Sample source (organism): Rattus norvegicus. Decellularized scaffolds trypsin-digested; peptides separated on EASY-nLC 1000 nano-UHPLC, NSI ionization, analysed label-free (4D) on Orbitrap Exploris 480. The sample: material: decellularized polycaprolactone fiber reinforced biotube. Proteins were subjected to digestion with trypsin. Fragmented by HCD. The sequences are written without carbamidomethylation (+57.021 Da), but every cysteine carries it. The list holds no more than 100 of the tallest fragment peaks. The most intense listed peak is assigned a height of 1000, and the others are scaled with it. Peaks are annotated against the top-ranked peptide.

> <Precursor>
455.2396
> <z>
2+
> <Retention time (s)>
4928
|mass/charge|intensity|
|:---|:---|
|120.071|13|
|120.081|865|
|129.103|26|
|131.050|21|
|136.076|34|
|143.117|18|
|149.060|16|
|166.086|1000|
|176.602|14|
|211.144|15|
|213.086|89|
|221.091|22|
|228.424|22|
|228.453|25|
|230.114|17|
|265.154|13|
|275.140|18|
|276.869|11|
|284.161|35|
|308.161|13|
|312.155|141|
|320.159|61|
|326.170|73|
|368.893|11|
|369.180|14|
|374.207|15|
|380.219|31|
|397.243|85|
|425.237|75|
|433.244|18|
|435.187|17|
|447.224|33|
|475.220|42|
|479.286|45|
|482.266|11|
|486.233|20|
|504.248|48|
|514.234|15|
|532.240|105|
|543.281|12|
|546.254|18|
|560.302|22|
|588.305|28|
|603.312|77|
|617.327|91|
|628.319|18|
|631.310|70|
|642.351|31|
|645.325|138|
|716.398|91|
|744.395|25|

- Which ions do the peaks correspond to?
  166.086 → y1 +F
265.154 → y2 +V
211.144 → b2 +LP
326.170 → b3 +D
425.237 → b4 +V
588.305 → b5 +Y
645.325 → b6 +G
744.395 → b7 +V
308.161 → b3-H2O
397.243 → a4
617.327 → a6
716.398 → a7
213.086 → internal PD
221.091 → internal YG
312.155 → internal PDV
320.159 → internal VYG
435.187 → internal DVYG
475.220 → internal PDVY
532.240 → internal PDVYG
631.310 → internal PDVYGV
120.081 → immonium F
136.076 → immonium Y

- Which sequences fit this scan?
  LPDVYGVF - 98%

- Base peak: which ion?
  The ion observed at m/z 166.086 is y1. It represents the last residue (F), charge 1+.

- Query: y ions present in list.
  y1 and y2.

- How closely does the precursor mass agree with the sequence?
  The theoretical m/z is 455.2395, which gives an error of +0.3 ppm.

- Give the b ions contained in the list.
  b2, b3, b4, b5, b6 and b7.